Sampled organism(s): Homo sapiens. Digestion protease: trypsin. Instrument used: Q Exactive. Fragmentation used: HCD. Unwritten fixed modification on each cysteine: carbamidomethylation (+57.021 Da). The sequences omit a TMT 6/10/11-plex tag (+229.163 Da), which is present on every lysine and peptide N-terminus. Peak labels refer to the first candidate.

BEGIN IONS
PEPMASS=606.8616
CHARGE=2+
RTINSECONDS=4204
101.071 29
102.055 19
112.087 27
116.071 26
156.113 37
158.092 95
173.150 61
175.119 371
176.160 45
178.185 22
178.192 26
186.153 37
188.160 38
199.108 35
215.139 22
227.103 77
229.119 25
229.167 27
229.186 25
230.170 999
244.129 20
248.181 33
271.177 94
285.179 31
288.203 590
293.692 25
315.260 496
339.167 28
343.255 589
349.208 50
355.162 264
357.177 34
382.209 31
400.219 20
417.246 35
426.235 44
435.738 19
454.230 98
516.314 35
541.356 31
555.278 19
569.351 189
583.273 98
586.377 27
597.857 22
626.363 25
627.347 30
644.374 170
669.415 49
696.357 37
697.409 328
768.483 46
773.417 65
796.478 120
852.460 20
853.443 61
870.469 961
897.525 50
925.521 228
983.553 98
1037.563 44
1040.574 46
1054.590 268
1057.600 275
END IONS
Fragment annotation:
| m/z | ion |
|---|---|
| 175.119 | y1+ |
| 288.203 | y2+ |
| 417.246 | y3+ |
| 516.314 | y4+ |
| 644.374 | y5+ |
| 773.417 | y6+ |
| 870.469 | y7+ |
| 435.738 | y7++ |
| 343.255 | b1+ |
| 569.351 | b3+ |
| 697.409 | b4+ |
| 796.478 | b5+ |
| 925.521 | b6+ |
| 158.092 | y1-NH3+ |
| 271.177 | y2-NH3+ |
| 400.219 | y3-NH3+ |
| 626.363 | y5-H2O+ |
| 627.347 | y5-NH3+ |
| 852.460 | y7-H2O+ |
| 853.443 | y7-NH3+ |
| 315.260 | a1+ |
| 541.356 | a3+ |
| 669.415 | a4+ |
| 768.483 | a5+ |
| 897.525 | a6+ |
| 597.857 | prec-H2O++ |
| 199.108 | internal PE-CO |
| 227.103 | internal PE |
| 229.119 | internal VE |
| 339.167 | internal EQV-H2O |
| 355.162 | internal PEQ |
| 357.177 | internal EQV |
| 454.230 | internal PEQV |
| 583.273 | internal PEQVE |
| 696.357 | internal PEQVEL |
| 101.071 | imm(Q) |
| 102.055 | imm(E) |
| 112.087 | imm(R-NH3) |
| 230.170 | intact tag |
Shortlist:
#1 LPEQVELR: secure, 99%
Calculated mass: 1211.7077 Da; Matched intensity: 83%; Bond coverage: 7 of 7; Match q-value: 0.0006; Order taken from the database: none